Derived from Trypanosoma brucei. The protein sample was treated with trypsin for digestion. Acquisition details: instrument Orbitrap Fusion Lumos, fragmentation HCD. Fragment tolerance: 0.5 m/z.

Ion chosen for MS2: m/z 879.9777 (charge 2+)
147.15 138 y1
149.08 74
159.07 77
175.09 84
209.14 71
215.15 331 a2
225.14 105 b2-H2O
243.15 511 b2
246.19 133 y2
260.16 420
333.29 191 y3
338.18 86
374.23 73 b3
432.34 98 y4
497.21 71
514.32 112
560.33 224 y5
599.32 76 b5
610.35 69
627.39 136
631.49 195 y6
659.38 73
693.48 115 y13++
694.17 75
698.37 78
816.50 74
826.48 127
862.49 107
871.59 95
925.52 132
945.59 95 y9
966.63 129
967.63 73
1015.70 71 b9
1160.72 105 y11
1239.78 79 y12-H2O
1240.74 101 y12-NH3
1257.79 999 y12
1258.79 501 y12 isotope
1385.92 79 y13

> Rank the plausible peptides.
  ELMKPSQSNIAQVSVK [confident, 99%]

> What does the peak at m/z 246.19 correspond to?
The annotation at m/z 246.19 is y2, which stands for the last 2 residues (VK), charge 1+.

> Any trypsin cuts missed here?
No site was missed.

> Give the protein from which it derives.
fumarate reductase (NADH) (Tb05.28F8.460, Q57W38), residues 293 to 308.

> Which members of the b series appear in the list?
b2, b3, b5 and b9.